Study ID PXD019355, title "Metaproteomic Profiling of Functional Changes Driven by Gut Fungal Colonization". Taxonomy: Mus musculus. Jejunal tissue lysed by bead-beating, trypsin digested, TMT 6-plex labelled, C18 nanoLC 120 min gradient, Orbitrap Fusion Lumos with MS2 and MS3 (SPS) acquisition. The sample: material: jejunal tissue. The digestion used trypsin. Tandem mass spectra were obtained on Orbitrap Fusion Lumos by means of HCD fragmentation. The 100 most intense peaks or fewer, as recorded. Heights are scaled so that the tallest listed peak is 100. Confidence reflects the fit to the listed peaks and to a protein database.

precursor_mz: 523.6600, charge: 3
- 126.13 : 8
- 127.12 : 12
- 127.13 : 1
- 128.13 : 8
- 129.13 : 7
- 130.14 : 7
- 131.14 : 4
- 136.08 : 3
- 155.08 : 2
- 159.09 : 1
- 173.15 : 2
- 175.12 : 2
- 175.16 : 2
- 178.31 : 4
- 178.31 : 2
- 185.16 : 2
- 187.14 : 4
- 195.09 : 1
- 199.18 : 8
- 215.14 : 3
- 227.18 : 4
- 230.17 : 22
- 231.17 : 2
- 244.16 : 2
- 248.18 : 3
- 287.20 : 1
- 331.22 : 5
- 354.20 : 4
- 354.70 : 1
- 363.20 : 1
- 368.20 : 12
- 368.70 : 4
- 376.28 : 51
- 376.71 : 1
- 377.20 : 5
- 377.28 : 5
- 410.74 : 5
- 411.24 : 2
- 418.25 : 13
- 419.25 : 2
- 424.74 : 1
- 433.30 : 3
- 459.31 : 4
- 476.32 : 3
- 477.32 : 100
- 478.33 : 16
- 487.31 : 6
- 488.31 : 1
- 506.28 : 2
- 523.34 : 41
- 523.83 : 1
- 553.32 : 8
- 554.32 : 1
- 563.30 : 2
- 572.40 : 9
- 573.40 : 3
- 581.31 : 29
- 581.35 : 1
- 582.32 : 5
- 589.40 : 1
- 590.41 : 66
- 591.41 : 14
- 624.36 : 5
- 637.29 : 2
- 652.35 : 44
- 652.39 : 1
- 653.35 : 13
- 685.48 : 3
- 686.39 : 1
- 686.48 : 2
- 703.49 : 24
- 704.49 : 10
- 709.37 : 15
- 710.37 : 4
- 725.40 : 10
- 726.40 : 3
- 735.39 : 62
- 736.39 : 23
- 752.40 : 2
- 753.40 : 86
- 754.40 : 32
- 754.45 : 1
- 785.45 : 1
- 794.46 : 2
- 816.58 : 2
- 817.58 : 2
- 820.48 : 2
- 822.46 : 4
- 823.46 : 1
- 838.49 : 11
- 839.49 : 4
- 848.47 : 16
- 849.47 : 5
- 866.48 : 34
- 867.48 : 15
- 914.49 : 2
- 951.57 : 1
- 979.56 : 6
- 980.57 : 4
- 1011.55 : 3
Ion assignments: 376.28 -> y1 +K(tmt), 477.32 -> y2 +T, 590.41 -> y3 +L, 703.49 -> y4 +I, 816.58 -> y5 +I, 459.31 -> y6^2 +T, 331.22 -> b1 +(tmt)-T, 418.25 -> b2 +S, 581.31 -> b3 +Y, 652.35 -> b4 +A, 753.40 -> b5 +T, 866.48 -> b6 +I, 979.56 -> b7 +I, 572.40 -> y3-18, 685.48 -> y4-18, 563.30 -> b3-18, 735.39 -> b5-18, 848.47 -> b6-18, 553.32 -> a3, 624.36 -> a4, 725.40 -> a5, 838.49 -> a6, 951.57 -> a7, 187.14 -> TI-28 internal, 199.18 -> II-28 internal, 215.14 -> TI internal, 227.18 -> II internal, 136.08 -> imm. Y, 230.17 -> whole tag, 126.13 -> reporter ion, 127.12 -> reporter ion, 127.13 -> reporter ion, 128.13 -> reporter ion, 129.13 -> reporter ion, 130.14 -> reporter ion, 131.14 -> reporter ion, 231.17 -> whole tag isotope, 377.28 -> y1 isotope, 419.25 -> b2 isotope, 478.33 -> y2 isotope, 554.32 -> a3 isotope, 573.40 -> y3-18 isotope, 582.32 -> b3 isotope, 591.41 -> y3 isotope, 653.35 -> b4 isotope, 686.48 -> y4-18 isotope, 704.49 -> y4 isotope, 726.40 -> a5 isotope, 736.39 -> b5-18 isotope, 754.40 -> b5 isotope, 817.58 -> y5 isotope, 839.49 -> a6 isotope, 849.47 -> b6-18 isotope, 867.48 -> b6 isotope, 980.57 -> b7 isotope
Suggested sequence: (tmt)-TSYATIILTK(tmt)
Estimated probability: 99%
Modifications: a TMT 6/10/11-plex tag on the N-terminus and a TMT 6/10/11-plex tag on K10 | Formula: C67[13C]8H127N13[15N]2O20 | Theoretical neutral mass: 1567.9591 Da | Matched intensity: 84% | Bond coverage: 9 of 9 | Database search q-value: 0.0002 | Source protein: Microsomal glutathione S-transferase 1 (Mgst1, Q91VS7) | Observed mass: 1567.958 Da | Cleavage: one end was not made by the enzyme